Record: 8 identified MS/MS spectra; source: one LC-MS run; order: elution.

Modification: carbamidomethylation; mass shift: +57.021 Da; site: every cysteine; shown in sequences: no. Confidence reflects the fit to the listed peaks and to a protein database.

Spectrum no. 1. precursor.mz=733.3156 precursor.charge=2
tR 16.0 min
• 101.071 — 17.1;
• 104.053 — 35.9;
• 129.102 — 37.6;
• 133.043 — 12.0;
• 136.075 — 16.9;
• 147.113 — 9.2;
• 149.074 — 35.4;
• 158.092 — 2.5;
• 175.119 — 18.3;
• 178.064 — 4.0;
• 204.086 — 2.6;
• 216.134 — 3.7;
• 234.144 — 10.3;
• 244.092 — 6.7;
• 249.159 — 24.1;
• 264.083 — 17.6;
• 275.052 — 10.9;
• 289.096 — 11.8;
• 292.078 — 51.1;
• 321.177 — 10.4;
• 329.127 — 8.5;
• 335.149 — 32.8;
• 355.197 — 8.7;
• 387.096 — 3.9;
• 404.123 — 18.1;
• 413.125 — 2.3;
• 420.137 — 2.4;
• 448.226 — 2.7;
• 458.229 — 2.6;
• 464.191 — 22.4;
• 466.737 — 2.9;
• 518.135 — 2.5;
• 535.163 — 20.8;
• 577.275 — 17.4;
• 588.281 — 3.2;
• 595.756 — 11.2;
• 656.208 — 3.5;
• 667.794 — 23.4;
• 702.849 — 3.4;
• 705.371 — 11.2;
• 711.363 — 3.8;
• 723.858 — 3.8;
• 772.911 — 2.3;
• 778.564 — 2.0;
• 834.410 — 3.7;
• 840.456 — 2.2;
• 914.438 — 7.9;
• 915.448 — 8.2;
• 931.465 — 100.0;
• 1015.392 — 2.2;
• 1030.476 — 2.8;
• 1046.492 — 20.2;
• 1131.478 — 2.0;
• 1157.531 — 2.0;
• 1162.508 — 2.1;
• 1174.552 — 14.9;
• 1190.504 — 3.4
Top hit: MCQDPEKIECR 99%
What each peak is:
- 931.465: y7+
- 292.078: b2+
- 104.053: imm(M)
- 335.149: y2+
- 667.794: y10++
- 464.191: y3+
- 535.163: b4+
- 1046.492: y8+
- 175.119: y1+
- 404.123: internal CQD
- 264.083: a2+
- 577.275: y4+
- 101.071: imm(Q)
- 1174.552: y9+
- 133.043: imm(C(cam))
- 289.096: internal CQ
- 705.371: y5+
- 355.197: internal PEK
- 914.438: y7-NH3+
- 244.092: internal QD
- 834.410: y6+
- 158.092: y1-NH3+
- 518.135: b4-NH3+
- 420.137: b3+
- 1131.478: b9+
- 1157.531: y9-NH3+
Probably co-isolated: YICDHQDTLSSK, 2+, precursor 733.83. Ions: y1+ 147.113, y2+ 234.144, y3+ 321.177, y8+ 915.448, y9+ 1030.476, y10+ 1190.504

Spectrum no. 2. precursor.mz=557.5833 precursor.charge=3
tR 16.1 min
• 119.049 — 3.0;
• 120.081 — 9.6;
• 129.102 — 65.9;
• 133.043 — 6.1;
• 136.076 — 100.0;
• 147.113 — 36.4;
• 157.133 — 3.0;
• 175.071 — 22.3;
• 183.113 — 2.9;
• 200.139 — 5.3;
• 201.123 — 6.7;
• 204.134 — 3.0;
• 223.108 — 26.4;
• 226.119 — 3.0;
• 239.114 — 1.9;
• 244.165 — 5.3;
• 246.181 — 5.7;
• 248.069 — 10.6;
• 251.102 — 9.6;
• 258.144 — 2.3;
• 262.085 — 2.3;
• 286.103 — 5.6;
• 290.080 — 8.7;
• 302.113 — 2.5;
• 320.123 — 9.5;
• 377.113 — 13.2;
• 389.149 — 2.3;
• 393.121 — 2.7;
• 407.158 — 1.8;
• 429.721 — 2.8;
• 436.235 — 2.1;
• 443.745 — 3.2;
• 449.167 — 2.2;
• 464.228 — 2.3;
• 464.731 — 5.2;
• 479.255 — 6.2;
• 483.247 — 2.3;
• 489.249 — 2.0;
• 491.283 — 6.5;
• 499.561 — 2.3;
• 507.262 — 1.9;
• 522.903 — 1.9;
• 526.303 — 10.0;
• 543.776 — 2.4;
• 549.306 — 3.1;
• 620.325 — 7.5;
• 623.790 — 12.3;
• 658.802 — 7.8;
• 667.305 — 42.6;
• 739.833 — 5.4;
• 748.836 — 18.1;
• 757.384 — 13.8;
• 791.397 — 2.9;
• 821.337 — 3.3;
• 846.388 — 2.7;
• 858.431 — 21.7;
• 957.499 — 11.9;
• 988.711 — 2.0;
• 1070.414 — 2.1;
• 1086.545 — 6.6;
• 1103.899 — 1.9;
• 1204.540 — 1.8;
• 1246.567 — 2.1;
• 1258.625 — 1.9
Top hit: SSYSCEVTHEGSTVK 99%
What each peak is:
- 136.076: imm(Y)
- 129.102: y1-H2O+
- 667.305: y12++
- 147.113: y1+
- 223.108: internal SY-CO
- 175.071: b2+
- 858.431: y8+
- 748.836: y13++
- 757.384: y7+
- 377.113: internal SCE
- 623.790: y11++
- 957.499: y9+
- 248.069: internal SC
- 251.102: internal SY
- 320.123: b3-H2O+
- 290.080: internal CE
- 620.325: y6+
- 201.123: internal VT
- 1086.545: y10+
- 491.283: y5+
- 479.255: y9++
- 133.043: imm(C(cam))
- 246.181: y2+
- 739.833: y13-H2O++
- 183.113: internal VT-H2O
- 429.721: y8++
- 543.776: y10++
- 499.561: y13+++
- 389.149: internal CEV
- 262.085: internal CE-CO
- 1246.567: y11+
- 239.114: internal TH
- 407.158: b4-H2O+

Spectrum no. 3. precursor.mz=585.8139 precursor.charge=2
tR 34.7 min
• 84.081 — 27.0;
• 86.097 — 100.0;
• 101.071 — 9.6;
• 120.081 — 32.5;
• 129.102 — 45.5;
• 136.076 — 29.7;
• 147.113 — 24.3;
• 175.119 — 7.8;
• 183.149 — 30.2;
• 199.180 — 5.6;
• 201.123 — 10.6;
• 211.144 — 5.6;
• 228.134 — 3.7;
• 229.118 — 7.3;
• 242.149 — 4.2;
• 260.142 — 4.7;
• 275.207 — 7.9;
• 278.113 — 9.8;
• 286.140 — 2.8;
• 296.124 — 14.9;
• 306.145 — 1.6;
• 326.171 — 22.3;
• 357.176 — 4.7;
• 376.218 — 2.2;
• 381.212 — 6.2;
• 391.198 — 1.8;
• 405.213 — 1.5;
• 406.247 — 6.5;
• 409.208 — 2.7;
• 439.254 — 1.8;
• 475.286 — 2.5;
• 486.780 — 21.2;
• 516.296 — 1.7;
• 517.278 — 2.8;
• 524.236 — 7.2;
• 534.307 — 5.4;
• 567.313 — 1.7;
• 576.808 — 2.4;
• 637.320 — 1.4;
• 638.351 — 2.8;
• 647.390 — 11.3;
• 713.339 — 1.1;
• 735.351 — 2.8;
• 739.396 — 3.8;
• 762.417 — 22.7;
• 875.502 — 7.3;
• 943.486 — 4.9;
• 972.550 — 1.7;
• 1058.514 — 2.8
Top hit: (-17.03)-QSPIDLQMKK 99%
What each peak is:
- 86.097: imm(L/I)
- 129.102: y1-H2O+
- 183.149: internal PI-CO
- 84.081: imm(K-NH3)
- 147.113: y1+
- 762.417: y6+
- 326.171: internal PID
- 486.780: y8++
- 296.124: b3+
- 647.390: y5+
- 201.123: internal ID-CO
- 278.113: b3-H2O+
- 101.071: imm(Q)
- 275.207: y2+
- 875.502: y7+
- 229.118: internal ID
- 524.236: b5+
- 406.247: y3+
- 381.212: a4+
- 211.144: internal PI
- 534.307: y4+
- 260.142: internal MK
- 357.176: internal DLQ
- 242.149: internal LQ
- 517.278: y4-NH3+
- 409.208: b4+
- 576.808: precursor-H2O++
- 439.254: internal PIDL
- 391.198: b4-H2O+
- 972.550: y8+
- 567.313: internal PIDLQ
- 516.296: y4-H2O+
- 637.320: b6+

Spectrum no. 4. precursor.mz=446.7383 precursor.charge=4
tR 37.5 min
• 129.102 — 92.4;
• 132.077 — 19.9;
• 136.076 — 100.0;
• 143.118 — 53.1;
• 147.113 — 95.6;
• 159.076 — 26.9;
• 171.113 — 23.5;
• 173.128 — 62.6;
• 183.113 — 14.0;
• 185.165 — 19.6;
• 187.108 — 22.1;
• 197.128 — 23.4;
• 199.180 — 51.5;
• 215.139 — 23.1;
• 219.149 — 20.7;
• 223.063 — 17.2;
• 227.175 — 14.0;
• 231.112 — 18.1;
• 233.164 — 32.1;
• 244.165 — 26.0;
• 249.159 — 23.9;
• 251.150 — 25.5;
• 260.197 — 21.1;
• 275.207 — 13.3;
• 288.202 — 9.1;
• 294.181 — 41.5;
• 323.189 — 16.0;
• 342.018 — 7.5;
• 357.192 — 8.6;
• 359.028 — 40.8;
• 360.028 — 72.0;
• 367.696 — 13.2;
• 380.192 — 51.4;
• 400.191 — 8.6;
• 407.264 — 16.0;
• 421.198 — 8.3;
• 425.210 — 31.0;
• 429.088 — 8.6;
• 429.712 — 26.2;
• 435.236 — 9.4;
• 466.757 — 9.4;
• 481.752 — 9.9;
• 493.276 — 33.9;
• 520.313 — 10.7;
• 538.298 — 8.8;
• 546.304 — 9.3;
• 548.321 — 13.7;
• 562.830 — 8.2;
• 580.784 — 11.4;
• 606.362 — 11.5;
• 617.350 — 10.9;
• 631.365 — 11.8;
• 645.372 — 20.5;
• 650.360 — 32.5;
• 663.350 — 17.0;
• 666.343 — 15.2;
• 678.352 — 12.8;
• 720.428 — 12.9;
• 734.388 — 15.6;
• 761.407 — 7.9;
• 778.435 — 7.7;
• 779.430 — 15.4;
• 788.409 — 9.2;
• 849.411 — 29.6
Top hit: IHELLESLDADCIKK 99%
What each peak is:
- 147.113: y1+
- 129.102: y1-H2O+
- 380.192: b3+
- 493.276: b4+
- 425.210: y7++
- 849.411: y7+
- 251.150: b2+
- 663.350: y5+
- 734.388: y6+
- 548.321: y4+
- 275.207: y2+
- 367.696: y6++
- 606.362: b5+
- 580.784: y10-H2O++
- 481.752: y8++

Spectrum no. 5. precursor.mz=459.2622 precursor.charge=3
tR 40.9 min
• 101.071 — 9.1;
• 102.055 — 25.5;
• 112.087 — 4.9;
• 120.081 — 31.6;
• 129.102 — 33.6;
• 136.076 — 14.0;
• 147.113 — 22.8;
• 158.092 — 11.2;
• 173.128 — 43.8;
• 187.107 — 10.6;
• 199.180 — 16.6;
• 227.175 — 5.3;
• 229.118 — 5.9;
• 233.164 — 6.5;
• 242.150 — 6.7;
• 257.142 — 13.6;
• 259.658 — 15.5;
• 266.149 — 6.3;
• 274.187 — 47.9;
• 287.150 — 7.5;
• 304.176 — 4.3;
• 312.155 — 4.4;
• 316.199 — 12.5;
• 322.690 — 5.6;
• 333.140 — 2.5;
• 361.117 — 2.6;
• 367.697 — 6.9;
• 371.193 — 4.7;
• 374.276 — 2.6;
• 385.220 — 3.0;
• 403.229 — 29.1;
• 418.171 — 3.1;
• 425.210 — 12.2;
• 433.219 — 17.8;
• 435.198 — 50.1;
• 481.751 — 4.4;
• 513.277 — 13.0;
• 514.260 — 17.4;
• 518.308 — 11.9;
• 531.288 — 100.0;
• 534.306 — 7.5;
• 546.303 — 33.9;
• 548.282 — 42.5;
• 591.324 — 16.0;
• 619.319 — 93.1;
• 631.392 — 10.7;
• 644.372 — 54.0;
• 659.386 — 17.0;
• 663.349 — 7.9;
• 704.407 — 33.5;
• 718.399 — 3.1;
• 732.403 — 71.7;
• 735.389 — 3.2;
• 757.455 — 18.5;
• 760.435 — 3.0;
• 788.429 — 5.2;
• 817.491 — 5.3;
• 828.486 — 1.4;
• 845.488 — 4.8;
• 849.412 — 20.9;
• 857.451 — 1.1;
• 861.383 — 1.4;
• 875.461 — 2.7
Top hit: RYDIALIQEVR 99%
What each peak is:
- 531.288: y4+
- 619.319: b5+
- 732.403: b6+
- 644.372: y5+
- 435.198: b3+
- 274.187: y2+
- 548.282: b4+
- 704.407: a6+
- 403.229: y3+
- 102.055: imm(E)
- 757.455: y6+
- 514.260: y4-NH3+
- 199.180: internal LI-CO
- 591.324: a5+
- 136.076: imm(Y)
- 257.142: y4-H2O++
- 513.277: y4-H2O+
- 158.092: y1-NH3+
- 101.071: imm(Q)
- 242.150: internal IQ
- 266.149: y4++
- 229.118: internal DI
- 322.690: y5++
- 227.175: internal LI
- 817.491: a7+
- 112.087: imm(R-NH3)
- 845.488: b7+
- 371.193: internal IQE
- 418.171: b3-NH3+
- 385.220: y3-H2O+
- 828.486: y7+
Probably co-isolated: FRELLESLDAECVKK, 4+, precursor 459.99. Ions: y1+ 147.113, b2+ 304.176, y3+ 374.276, b3+ 433.219, y4+ 534.306, b4+ 546.303, b5+ 659.386, y5+ 663.349, b6+ 788.429, y7+ 849.412, b7+ 875.461

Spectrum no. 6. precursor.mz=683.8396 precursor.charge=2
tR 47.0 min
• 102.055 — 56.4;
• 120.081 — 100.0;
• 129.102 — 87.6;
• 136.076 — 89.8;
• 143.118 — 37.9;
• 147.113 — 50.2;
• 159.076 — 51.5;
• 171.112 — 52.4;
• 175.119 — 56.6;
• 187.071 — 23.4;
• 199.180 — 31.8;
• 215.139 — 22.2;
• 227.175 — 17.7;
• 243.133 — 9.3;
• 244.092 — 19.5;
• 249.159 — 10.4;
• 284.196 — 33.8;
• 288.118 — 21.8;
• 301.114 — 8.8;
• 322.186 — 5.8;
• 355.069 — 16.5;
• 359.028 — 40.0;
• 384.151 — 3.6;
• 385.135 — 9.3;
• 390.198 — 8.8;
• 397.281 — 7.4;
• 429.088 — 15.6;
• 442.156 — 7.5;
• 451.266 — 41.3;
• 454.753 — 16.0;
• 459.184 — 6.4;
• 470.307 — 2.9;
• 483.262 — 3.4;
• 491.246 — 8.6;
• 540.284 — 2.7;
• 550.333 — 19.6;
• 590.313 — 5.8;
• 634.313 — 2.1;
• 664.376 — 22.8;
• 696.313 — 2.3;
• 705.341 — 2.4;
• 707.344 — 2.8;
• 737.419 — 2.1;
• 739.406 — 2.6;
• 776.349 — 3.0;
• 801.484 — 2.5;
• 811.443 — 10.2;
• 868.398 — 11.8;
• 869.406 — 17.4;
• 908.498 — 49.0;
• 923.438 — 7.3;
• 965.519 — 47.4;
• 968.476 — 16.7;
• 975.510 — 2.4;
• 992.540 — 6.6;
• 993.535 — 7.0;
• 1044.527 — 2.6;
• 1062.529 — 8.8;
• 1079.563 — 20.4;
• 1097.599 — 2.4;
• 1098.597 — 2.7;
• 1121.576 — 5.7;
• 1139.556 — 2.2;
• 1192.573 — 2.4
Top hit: TGENGPFNVYLR 99%
What each peak is:
- 120.081: imm(F)
- 136.076: imm(Y)
- 175.119: y1+
- 102.055: imm(E)
- 159.076: b2+
- 908.498: y7+
- 965.519: y8+
- 451.266: y3+
- 187.071: internal GE
- 664.376: y5+
- 288.118: b3+
- 1079.563: y9+
- 550.333: y4+
- 244.092: internal EN
- 454.753: y7++
- 811.443: y6+
- 385.135: b4-NH3+
- 301.114: internal GEN
- 1062.529: y9-NH3+
- 442.156: b5-NH3+
- 459.184: b5+
- 384.151: b4-H2O+
- 483.262: y8++
- 540.284: y9++

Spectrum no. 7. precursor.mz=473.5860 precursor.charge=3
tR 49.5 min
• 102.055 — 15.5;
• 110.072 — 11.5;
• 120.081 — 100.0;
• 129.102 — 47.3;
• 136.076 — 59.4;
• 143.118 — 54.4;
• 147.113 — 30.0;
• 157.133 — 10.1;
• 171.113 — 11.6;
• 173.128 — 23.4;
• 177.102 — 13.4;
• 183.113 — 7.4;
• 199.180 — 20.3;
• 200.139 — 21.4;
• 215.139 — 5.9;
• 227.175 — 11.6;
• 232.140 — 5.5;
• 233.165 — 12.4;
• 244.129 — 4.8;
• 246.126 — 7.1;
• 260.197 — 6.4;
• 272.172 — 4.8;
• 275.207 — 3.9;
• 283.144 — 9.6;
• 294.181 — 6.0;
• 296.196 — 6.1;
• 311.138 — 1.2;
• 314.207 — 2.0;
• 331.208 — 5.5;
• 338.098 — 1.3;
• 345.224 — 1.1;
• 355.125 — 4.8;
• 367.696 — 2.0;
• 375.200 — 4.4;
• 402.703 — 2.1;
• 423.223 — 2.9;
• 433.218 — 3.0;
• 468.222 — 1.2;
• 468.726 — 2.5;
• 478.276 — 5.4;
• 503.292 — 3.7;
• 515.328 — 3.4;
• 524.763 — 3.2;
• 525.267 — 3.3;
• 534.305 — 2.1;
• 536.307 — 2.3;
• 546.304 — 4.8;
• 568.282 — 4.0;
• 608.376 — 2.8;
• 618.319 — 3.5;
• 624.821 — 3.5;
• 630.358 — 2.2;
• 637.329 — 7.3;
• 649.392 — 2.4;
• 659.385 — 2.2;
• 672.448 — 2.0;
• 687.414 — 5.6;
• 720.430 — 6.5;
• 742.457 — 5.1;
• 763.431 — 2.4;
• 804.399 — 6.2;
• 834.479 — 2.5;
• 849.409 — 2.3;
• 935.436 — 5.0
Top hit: GILSLMWDKNNK 99%
What each peak is:
- 143.118: a2+
- 129.102: y1-H2O+
- 147.113: y1+
- 171.113: b2+
- 804.399: y6+
- 296.196: internal ILS-H2O
- 935.436: y7+
- 244.129: y2-NH3+
- 375.200: y3+
- 568.282: y9++
- 503.292: y4+
- 624.821: y10++
- 618.319: y5+
- 525.267: y8++ isotope
- 524.763: y8++
- 402.703: y6++
- 314.207: internal ILS
- 468.222: y7++

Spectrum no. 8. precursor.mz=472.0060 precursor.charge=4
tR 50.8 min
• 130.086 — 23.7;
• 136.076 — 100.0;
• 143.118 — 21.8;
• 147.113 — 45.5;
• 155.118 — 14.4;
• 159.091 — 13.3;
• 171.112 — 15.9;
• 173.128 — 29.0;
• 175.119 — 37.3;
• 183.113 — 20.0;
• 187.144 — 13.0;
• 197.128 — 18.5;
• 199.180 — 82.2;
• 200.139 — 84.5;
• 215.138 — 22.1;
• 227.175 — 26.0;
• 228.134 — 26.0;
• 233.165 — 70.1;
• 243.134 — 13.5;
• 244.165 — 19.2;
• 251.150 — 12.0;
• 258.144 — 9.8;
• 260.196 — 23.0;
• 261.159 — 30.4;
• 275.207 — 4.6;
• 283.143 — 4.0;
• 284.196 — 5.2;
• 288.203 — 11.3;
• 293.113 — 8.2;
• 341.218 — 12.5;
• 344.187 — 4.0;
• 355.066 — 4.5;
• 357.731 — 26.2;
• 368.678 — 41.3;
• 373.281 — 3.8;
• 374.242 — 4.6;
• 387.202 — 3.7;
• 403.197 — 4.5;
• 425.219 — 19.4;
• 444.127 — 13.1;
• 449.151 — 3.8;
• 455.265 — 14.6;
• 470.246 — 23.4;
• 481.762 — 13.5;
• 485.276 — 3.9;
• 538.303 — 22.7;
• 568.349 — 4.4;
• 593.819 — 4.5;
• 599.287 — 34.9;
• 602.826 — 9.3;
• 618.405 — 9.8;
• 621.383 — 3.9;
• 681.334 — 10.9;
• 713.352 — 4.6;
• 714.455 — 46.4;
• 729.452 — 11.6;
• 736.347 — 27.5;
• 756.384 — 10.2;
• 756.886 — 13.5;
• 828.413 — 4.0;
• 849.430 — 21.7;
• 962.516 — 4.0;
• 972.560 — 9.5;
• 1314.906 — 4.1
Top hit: IFLGSYELILHEGTHR 99%
What each peak is:
- 136.076: imm(Y)
- 233.165: a2+
- 368.678: y6++
- 175.119: y1+
- 599.287: y5+
- 261.159: b2+
- 736.347: y6+
- 470.246: y4+
- 538.303: y9++
- 849.430: y7+
- 425.219: y7++
- 481.762: y8++
- 756.886: y13++ isotope
- 756.384: y13++
- 258.144: internal LGS
- 602.826: y10++
- 374.242: b3+
- 593.819: y10-H2O++
- 962.516: y8+

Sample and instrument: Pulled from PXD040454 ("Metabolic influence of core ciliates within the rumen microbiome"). Sample from Capra hircus. Experimental condition: material: rumen fluid. Proteins were subjected to digestion with trypsin. Data acquired on Q Exactive HF.